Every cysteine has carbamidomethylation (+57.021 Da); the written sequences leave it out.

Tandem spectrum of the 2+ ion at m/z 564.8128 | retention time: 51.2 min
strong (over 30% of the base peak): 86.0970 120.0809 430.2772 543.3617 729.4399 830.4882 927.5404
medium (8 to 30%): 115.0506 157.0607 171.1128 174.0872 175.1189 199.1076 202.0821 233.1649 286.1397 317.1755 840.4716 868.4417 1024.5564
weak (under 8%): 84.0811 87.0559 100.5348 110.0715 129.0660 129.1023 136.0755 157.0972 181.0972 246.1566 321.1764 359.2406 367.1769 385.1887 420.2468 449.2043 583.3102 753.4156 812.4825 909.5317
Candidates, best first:
  NSPTWIALAR (high, 99%)
Mods: none; Calculated monoisotopic mass: 1127.6087 Da
Labelled peaks: 175.1189: y1, 246.1566: y2, 359.2406: y3, 430.2772: y4, 543.3617: y5, 729.4399: y6, 830.4882: y7, 927.5404: y8, 202.0821: b2, 812.4825: y7-H2O, 909.5317: y8-H2O, 87.0559: a1, 174.0872: a2, 171.1128: internal-PT-CO, 181.0972: internal-PT-H2O, 199.1076: internal-PT, 286.1397: internal-SPT, 367.1769: internal-PTW-H2O, 385.1887: internal-PTW, 86.0970: immonium L/I
Probable co-eluting peptide: FLDGIYVSSK (2+, m/z 564.80): 321.1764: y3, 420.2468: y4, 583.3102: y5, 753.4156: y7, 868.4417: y8

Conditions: Sample species: Schistosoma mansoni. The study maps the proteins of the esophagus and gut of adult Schistosoma mansoni to find vaccine candidates targeted by protective immunity. Dissected esophageal fragments and male heads were compared by shotgun proteomics with the posterior third of the male body, used as a reference proteome for relative quantification. Experimental condition: material: esophageal fragment; time: adult, 45 days after mouse infection. Enzyme used for proteolysis: trypsin.